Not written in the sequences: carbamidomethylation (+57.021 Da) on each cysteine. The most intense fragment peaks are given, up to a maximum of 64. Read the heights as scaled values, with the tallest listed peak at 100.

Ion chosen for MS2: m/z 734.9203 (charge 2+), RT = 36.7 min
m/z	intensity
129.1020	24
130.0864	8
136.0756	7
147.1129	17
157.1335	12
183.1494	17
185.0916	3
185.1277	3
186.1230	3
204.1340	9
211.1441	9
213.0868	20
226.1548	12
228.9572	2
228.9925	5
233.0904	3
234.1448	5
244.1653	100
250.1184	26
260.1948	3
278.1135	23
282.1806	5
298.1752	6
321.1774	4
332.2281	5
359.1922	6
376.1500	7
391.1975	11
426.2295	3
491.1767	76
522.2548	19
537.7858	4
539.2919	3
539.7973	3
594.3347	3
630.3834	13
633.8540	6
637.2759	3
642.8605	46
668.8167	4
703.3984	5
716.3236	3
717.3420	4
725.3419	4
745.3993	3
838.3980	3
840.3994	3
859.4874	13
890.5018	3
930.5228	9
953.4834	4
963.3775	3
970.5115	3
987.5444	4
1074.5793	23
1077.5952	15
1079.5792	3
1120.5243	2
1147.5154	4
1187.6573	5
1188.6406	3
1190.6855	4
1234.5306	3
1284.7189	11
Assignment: ALPLSQGVEEIKGK (confidence 99%)
Chemical formula: C65H113N17O21 | Monoisotopic mass: 1467.8297 Da | Mass error: -2.5 ppm | Share of listed intensity explained: 32% | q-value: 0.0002 | Measured neutral mass: 1467.826 Da | Residues the ladder does not order: A1-L2, G7-V8, E9-I11
Annotated peaks:
- y1-H2O+, 129.1020
- y1-NH3+, 130.0864
- y1+, 147.1129
- a2+, 157.1335
- b2+, 185.1277
- y2-H2O+, 186.1230
- y2+, 204.1340
- b3+, 282.1806
- int PLS, 298.1752
- y3+, 332.2281
- y10++, 537.7858
- y11++, 594.3347
- y12-H2O++, 633.8540
- y12++, 642.8605
- y6+, 703.3984
- y8+, 859.4874
- y9-NH3+, 970.5115
- y9+, 987.5444
- y10+, 1074.5793
- y11+, 1187.6573
- y12+, 1284.7189

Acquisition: Sample details: organism: Metallosphaera javensis; material: whole cells; treatment: none (host monoculture). Protein digestion was performed with trypsin. Peptides were fragmented with HCD and the spectra were recorded on Orbitrap Exploris 480.